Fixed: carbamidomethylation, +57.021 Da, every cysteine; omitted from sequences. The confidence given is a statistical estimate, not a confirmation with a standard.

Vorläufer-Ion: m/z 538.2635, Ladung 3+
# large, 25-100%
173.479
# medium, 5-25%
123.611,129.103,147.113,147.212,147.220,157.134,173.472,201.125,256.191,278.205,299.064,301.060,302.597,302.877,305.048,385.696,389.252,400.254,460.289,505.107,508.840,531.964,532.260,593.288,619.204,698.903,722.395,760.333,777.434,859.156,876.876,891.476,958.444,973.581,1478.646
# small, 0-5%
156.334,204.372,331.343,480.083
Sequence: QADIGVAMGHGGTEAAK
Confidence in the match: 90%
Competing matches: n/a
Formula: C66H109N21O24S
Precursor error: +0.7 ppm
Share of listed intensity explained: 17%
Bonds covered: 4 of 16
Source protein: Cation-transporting ATPase, E1-E2 family (DVU_1993, Q72AJ9)
Location: 666-682
Protein's organism: Nitratidesulfovibrio vulgaris
Residues whose order the peaks leave open: Q1-I4, G5-A7, M8-G9, H10-A16
Labelled peaks: 147.113 (y1) | 385.696 (y8^2+) | 958.444 (y10) | 593.288 (y13^2+) | 129.103 (y1-18) | 201.125 (y2-17) | 532.260 (precursor-18^3+)

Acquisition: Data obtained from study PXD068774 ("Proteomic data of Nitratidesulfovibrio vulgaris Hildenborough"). organism=Nitratidesulfovibrio vulgaris str. Hildenborough. The sample: strain: Hildenborough DSM 644; material: whole cell pellet; treatment: no sulfamethoxazole; dose: 0 µM; medium: hydrogen, acetate, sulfate; time: day 31, late stationary phase; extract: tryptic digest of crude extract. The digestion used trypsin. MS2 spectra: HCD, acquired on Orbitrap Fusion.